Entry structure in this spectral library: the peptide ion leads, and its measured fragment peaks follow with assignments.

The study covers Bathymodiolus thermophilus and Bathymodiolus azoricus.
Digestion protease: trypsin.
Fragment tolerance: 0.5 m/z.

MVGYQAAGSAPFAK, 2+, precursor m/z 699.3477
231.16: 9 b2,
349.26: 9,
414.34: 9,
423.34: 24 a4,
451.24: 14 b4,
462.36: 90 y4,
463.45: 10 y4 M+1,
533.34: 30 y5,
534.30: 14 y5 M+1,
541.20: 10,
579.27: 27 b5,
620.38: 22 y6,
633.68: 15,
650.35: 27 b6,
677.44: 100 y7,
678.42: 22 y7 M+1,
681.25: 14,
682.02: 23,
690.23: 39 precursor-H2O 2+,
690.94: 23,
721.37: 19 b7,
739.48: 10,
740.48: 9,
748.44: 86 y8,
749.49: 28 y8 M+1,
778.52: 10 b8,
819.49: 100 y9,
820.57: 25 y9 M+1,
847.51: 12 b9-H2O,
865.50: 12 b9,
918.42: 22 b10-H2O,
919.43: 9,
936.47: 41 b10,
937.49: 20 b10 M+1,
947.52: 62 y10,
948.50: 26 y10 M+1,
968.55: 11,
1110.63: 13 y11,
1167.59: 64 y12,
1168.63: 32 y12 M+1
Probability: 0.99